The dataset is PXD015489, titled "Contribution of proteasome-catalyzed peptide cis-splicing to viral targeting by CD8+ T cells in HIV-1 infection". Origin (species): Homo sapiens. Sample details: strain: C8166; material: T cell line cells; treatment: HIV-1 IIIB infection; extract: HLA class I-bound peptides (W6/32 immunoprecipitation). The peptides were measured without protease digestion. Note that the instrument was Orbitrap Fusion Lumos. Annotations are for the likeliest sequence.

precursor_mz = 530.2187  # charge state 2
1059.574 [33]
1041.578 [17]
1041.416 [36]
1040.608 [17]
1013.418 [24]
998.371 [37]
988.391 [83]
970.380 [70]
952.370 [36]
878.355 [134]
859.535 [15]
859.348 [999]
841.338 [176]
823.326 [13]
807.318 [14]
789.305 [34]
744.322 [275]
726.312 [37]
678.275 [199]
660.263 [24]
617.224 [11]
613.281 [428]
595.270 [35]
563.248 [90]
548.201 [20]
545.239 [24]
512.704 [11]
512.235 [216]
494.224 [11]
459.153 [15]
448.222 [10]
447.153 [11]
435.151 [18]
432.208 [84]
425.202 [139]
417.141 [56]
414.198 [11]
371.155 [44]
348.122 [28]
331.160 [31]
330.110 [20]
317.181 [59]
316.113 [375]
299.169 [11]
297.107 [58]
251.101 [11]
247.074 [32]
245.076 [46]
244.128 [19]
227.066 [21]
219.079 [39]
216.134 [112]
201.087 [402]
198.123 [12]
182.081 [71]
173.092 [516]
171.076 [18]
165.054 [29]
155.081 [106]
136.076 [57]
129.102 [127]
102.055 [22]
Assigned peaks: 102.055 -> imm E; 136.076 -> imm Y; 173.092 -> a2; 182.081 -> y1; 198.123 -> internal-SK-H2O; 201.087 -> b2; 216.134 -> internal-SK; 219.079 -> internal-DM-CO; 227.066 -> internal-ED-H2O; 244.128 -> internal-KD; 245.076 -> internal-ED; 247.074 -> internal-DM; 297.107 -> y2; 299.169 -> internal-TSK-H2O; 316.113 -> b3; 317.181 -> internal-TSK; 330.110 -> internal-DMT-H2O; 331.160 -> internal-SKD; 348.122 -> internal-DMT; 425.202 -> y3; 432.208 -> internal-TSKD; 435.151 -> internal-DMTS; 447.153 -> b4; 448.222 -> internal-MTSK; 494.224 -> y4-H2O; 512.235 -> y4; 548.201 -> b5; 595.270 -> y5-H2O; 613.281 -> y5; 617.224 -> b6-H2O; 726.312 -> y6-H2O; 744.322 -> y6; 841.338 -> y7-H2O; 859.348 -> y7; 878.355 -> b8; 970.380 -> y8-H2O; 988.391 -> y8
What it could be:
* AEDMTSKDY (prob. 99%)
Formula: C43H66N10O19S
Calculated mass: 1058.4226 Da
Error: +0.2 ppm
Observed mass: 1058.423 Da
Residues the ladder does not order: none